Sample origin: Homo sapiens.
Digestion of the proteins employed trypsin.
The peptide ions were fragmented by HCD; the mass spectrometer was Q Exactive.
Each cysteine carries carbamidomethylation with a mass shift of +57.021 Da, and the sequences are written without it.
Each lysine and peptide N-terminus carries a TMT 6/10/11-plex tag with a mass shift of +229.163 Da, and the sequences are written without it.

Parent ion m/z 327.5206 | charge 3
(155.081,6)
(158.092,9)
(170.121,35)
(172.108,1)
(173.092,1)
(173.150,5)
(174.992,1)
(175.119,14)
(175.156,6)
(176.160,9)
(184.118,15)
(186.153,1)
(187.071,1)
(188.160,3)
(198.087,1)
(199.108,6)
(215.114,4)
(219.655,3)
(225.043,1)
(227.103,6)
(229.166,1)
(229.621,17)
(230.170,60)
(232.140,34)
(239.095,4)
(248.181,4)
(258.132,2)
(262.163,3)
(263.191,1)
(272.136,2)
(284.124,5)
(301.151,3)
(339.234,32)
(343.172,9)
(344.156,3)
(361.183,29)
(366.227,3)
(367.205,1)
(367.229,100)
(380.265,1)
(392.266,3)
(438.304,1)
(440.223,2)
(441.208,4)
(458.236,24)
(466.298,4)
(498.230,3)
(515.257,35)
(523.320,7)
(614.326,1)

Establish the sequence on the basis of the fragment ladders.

For precursor m/z 327.5206 and charge 3+: neutral mass 979.540 Da.

Beginning at water plus a proton (19.018), read the y ions from the C-terminus:
y1 175.119: +156.101 = R
y2 232.140: +57.021 = G
y3 361.183: +129.043 = E
y4 458.236: +97.053 = P
y5 515.257: +57.021 = G
y6 614.326: +99.069 = V
Gap between the last y ion and the whole peptide (MH+): 366.22 = H with the terminal +229.16

The b series goes from the N-terminus, and its starting value is a proton (1.007):
b1 367.229: +366.222 = H with the terminal +229.16
b2 466.298: +99.069 = V
b3 523.320: +57.022 = G

Peptide match HVGPEGR; calc. mass 979.540 Da.

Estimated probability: 99%
Labelled peaks:
m/z 155.08: int(GP)
m/z 158.09: y1-NH3+
m/z 175.12: y1+
m/z 184.12: b1++
m/z 187.07: int(EG)
m/z 199.11: int(PE-CO)
m/z 215.11: y2-NH3+
m/z 227.10: int(PE)
m/z 229.62: y4++
m/z 230.17: tag ion
m/z 232.14: y2+
m/z 258.13: y5++
m/z 262.16: b3++
m/z 284.12: int(GPE)
m/z 339.23: a1+
m/z 343.17: y3-H2O+
m/z 344.16: y3-NH3+
m/z 361.18: y3+
m/z 367.23: b1+
m/z 438.30: a2+
m/z 440.22: y4-H2O+
m/z 441.21: y4-NH3+
m/z 458.24: y4+
m/z 466.30: b2+
m/z 498.23: y5-NH3+
m/z 515.26: y5+
m/z 523.32: b3+
m/z 614.33: y6+